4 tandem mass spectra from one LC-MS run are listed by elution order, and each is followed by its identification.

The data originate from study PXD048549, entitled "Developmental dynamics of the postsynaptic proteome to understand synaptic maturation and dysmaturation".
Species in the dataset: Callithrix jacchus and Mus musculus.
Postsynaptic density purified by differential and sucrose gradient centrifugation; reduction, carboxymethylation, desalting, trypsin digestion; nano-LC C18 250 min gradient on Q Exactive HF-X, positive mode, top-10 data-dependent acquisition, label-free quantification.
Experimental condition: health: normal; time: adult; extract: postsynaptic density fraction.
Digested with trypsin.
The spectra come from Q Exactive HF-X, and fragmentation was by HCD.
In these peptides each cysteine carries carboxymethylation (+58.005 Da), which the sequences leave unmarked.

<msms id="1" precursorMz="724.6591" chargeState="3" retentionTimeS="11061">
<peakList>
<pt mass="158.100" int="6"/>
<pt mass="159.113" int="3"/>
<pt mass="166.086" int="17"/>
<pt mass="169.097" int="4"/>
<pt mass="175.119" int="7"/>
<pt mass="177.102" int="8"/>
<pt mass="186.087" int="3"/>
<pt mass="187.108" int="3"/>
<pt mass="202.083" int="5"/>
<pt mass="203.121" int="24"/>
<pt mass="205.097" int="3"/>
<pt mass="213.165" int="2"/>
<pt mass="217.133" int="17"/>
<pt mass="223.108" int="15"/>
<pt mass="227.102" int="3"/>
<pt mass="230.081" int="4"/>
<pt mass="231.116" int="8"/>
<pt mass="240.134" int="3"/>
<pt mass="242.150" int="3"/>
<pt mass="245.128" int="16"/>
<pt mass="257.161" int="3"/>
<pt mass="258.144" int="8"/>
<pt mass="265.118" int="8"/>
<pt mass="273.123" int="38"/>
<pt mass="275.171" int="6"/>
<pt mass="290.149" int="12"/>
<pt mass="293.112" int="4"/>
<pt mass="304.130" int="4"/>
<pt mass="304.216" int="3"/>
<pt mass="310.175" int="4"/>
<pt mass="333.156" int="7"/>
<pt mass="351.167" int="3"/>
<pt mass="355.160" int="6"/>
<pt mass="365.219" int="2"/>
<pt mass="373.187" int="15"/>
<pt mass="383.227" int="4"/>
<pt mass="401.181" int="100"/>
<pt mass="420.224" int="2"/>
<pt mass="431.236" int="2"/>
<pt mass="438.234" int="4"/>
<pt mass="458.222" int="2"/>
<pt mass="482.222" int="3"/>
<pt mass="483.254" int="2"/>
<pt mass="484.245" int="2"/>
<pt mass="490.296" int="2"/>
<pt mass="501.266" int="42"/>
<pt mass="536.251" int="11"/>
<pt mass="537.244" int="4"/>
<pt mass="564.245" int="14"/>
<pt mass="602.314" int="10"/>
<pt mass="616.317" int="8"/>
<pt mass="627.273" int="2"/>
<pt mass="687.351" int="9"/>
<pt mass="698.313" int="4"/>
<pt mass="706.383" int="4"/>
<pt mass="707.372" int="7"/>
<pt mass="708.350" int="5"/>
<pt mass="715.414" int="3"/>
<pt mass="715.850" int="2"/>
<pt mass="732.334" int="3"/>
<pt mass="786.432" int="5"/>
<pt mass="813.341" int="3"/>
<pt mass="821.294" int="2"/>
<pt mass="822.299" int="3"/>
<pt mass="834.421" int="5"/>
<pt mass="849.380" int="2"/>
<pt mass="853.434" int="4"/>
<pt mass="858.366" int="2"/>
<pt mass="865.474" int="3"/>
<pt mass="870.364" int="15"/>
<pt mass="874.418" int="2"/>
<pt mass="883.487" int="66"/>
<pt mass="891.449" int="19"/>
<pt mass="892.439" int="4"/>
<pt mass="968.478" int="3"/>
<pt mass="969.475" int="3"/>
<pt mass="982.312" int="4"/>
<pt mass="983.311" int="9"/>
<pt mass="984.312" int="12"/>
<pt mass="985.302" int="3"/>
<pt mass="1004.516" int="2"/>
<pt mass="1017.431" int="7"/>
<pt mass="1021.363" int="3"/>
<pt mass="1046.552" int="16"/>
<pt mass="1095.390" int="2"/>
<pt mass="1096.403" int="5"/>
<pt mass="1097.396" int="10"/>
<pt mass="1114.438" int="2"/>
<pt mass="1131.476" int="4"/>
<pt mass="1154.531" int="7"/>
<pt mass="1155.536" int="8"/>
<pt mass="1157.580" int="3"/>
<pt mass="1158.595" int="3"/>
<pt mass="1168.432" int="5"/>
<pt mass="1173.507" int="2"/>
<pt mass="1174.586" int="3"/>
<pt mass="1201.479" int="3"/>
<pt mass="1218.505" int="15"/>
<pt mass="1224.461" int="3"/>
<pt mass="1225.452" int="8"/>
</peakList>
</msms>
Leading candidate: YM[Oxidation]NTNHEDFIGFANAQQR (confidence 0.90)
Elemental formula: C93H134N28O31S; Precursor error: +3.0 ppm
Marked peaks: 175.119 (y1) | 431.236 (y3) | 616.317 (y5) | 687.351 (y6) | 834.421 (y7) | 874.418 (y15++) | 891.449 (y8) | 1004.516 (y9) | 1021.363 (b8) | 1168.432 (b9)

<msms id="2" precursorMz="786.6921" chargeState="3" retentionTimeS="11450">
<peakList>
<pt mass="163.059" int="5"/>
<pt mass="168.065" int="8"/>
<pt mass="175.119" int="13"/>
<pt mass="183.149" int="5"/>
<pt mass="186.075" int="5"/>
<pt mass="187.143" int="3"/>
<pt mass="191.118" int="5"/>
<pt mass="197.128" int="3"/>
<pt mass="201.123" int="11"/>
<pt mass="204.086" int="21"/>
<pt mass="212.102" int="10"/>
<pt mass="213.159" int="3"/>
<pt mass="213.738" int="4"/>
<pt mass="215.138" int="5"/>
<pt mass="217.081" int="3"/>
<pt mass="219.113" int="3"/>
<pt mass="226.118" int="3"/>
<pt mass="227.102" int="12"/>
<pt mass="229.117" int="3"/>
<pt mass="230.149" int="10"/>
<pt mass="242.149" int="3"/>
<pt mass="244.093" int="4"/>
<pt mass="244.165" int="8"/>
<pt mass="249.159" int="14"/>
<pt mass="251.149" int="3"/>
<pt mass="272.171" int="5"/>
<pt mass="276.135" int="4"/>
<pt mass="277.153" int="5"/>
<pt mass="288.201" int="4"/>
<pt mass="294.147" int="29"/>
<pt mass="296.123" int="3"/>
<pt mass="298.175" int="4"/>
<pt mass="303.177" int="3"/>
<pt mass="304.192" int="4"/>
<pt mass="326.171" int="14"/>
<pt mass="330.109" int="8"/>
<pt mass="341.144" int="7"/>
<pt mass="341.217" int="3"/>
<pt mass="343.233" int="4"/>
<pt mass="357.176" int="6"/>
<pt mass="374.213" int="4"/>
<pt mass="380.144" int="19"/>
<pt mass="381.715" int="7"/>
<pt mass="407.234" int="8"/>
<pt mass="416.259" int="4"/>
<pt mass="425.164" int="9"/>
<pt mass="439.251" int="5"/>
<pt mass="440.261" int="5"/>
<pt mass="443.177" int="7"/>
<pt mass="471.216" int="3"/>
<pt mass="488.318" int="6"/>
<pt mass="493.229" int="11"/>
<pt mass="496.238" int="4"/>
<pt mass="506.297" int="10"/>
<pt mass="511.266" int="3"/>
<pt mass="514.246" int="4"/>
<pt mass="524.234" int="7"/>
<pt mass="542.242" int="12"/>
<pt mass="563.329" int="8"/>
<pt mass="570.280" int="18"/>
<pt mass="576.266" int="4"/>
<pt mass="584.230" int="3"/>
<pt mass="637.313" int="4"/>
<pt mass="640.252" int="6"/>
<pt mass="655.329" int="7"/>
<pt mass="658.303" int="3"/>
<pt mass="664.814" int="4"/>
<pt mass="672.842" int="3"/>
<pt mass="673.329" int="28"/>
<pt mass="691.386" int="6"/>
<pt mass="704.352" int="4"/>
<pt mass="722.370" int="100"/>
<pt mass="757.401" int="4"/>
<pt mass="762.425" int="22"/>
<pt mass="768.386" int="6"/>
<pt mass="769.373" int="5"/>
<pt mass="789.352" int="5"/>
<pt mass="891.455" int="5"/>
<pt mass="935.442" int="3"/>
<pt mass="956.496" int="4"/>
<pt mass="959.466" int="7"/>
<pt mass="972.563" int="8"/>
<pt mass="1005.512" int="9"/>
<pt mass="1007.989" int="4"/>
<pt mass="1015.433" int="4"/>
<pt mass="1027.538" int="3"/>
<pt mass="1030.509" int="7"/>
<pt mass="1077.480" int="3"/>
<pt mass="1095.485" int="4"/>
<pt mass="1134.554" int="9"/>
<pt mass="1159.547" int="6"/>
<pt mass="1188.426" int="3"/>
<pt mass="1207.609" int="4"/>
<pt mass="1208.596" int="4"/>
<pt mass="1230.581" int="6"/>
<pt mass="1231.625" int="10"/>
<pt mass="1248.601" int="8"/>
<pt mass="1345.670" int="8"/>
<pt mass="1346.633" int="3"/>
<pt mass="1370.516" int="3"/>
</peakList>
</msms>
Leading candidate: LYSSM[Oxidation]SDTNLAEAGLN[Deamidated]YHAQR (confidence 0.85) / something unlisted (confidence 0.15)
Elemental formula: C99H152N28O37S; Precursor error: -2.1 ppm
Marked peaks: 175.119 (y1) | 249.159 (a2) | 277.153 (b2) | 303.177 (y2) | 374.213 (y3) | 511.266 (y4) | 789.352 (y6) | 959.466 (y8) | 1030.509 (y9) | 1159.547 (y10) | 1230.581 (y11)

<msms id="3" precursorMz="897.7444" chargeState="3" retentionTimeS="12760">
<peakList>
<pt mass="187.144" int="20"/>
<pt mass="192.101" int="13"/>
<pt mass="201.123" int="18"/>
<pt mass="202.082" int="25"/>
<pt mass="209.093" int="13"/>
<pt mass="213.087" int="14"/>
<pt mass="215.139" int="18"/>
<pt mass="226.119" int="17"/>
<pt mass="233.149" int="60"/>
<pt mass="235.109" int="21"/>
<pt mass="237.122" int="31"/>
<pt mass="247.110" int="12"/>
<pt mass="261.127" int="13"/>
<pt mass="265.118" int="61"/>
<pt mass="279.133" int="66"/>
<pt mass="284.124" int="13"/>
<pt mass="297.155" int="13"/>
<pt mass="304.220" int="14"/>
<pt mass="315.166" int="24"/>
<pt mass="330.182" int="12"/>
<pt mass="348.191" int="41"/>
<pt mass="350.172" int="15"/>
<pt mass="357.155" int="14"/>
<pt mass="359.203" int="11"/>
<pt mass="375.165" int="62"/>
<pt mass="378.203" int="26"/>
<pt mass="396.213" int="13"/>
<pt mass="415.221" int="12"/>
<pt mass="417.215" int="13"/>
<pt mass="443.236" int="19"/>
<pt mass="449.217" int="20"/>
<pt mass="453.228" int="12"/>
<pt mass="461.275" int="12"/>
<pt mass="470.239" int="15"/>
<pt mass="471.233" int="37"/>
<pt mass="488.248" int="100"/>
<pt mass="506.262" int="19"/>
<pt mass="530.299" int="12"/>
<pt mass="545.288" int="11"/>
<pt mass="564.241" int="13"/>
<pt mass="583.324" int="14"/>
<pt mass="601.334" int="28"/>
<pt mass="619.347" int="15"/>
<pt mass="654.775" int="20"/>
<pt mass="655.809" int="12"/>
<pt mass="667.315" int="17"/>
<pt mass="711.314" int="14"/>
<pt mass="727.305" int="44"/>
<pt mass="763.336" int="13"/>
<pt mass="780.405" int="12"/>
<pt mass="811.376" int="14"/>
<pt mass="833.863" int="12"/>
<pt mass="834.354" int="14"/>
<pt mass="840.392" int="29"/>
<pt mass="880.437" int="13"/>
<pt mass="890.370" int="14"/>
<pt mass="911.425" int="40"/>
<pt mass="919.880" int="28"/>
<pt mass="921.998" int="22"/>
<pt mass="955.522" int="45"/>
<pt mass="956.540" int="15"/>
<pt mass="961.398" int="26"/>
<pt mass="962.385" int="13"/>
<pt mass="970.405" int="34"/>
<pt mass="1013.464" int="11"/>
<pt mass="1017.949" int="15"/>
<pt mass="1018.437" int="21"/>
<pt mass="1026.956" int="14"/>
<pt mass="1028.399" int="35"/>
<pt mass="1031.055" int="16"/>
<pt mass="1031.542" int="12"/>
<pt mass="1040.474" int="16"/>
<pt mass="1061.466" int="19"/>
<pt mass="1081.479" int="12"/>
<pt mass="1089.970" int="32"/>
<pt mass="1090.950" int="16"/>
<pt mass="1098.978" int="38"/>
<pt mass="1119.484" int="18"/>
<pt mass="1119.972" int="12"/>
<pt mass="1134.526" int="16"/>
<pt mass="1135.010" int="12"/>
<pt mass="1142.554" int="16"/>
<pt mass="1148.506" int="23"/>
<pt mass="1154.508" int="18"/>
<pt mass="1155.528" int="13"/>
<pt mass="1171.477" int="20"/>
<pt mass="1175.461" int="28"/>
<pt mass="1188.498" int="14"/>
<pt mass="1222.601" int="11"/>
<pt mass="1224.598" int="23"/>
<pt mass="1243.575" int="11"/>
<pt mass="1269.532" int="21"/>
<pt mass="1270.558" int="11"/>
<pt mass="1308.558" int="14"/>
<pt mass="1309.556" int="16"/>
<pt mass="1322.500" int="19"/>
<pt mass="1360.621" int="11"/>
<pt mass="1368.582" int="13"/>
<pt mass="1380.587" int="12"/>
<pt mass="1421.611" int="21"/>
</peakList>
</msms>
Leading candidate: VFSHPQDCAQHLMNGDTLSGVYTI (confidence 0.99)
Elemental formula: C116H175N31O39S2; Precursor error: +0.3 ppm
Marked peaks: 215.139 (y2-H2O) | 233.149 (y2) | 378.203 (y3-H2O) | 396.213 (y3) | 443.236 (a4) | 453.228 (b4-H2O) | 471.233 (b4) | 654.775 (b11++) | 711.314 (b12++) | 811.376 (b7) | 833.863 (b14++) | 919.880 (b16++) | 961.398 (b17-H2O++) | 970.405 (b17++) | 1017.949 (b18-H2O++) | 1018.437 (b18-NH3++) | 1026.956 (b18++) | 1061.466 (b19-H2O++) | 1089.970 (b20-H2O++) | 1098.978 (b20++) | 1148.506 (b21++) | 1171.477 (b10) | 1308.558 (b11) | 1309.556 (b11 13C) | 1421.611 (b12)

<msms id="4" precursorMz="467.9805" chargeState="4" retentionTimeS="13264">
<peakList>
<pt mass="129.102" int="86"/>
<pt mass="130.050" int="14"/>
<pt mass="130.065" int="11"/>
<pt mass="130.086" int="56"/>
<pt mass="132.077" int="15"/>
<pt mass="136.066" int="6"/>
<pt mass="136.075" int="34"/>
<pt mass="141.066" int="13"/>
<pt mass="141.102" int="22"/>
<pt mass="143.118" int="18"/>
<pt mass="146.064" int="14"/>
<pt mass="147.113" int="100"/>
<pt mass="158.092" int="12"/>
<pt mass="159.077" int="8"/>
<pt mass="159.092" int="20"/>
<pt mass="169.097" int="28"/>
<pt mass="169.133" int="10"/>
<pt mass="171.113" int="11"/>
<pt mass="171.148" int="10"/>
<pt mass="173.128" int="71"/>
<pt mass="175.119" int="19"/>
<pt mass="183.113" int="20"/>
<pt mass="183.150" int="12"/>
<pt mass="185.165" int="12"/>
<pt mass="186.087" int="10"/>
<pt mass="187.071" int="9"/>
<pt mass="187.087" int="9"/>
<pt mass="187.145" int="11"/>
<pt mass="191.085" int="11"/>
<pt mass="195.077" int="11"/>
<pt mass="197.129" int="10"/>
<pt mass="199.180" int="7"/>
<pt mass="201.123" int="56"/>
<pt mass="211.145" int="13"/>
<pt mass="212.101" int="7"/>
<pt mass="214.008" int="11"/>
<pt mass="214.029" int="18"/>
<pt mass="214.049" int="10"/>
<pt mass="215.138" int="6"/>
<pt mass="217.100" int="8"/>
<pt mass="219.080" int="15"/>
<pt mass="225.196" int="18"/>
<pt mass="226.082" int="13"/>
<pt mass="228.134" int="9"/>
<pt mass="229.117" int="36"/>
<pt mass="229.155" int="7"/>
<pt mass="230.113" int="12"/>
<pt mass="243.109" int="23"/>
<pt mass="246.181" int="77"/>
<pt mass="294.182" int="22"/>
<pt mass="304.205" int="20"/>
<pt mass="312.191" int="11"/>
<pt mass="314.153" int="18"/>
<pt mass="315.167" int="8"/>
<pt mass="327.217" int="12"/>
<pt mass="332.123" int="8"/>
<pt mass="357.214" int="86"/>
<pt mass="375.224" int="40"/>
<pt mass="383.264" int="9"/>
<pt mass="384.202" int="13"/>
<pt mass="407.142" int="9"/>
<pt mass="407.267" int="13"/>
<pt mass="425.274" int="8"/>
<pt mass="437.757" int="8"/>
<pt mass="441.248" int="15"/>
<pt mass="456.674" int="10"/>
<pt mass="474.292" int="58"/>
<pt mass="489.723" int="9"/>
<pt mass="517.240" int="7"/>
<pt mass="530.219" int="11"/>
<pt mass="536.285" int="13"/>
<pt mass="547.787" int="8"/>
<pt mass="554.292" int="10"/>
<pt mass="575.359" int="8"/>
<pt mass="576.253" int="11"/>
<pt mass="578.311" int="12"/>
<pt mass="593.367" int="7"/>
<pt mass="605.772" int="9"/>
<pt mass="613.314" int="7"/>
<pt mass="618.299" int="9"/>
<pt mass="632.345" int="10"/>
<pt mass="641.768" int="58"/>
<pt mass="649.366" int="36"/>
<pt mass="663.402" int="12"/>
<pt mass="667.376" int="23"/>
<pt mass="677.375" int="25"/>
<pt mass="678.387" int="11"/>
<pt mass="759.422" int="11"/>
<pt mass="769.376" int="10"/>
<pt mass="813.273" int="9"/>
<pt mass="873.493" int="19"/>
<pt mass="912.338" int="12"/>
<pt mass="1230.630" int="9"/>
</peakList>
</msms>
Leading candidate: MSINAEEVVVGDLVEVK plus a calcium ion in place of two protons (+37.947 Da), site not determined (confidence 0.90)
Protein match: Sodium/potassium-transporting ATPase subunit alpha (ATP1A1, F7I861); Species: Callithrix jacchus
Marked peaks: 129.102 (y1-H2O) | 130.086 (y1-NH3) | 147.113 (y1) | 191.085 (a2) | 219.080 (b2) | 229.155 (y2-NH3) | 246.181 (y2) | 314.153 (b3-H2O) | 315.167 (internal SIN) | 357.214 (y3-H2O) | 375.224 (y3) | 474.292 (y4) | 517.240 (b5) | 759.422 (y7) | 769.376 (y14++) | 813.273 (b7) | 912.338 (b8)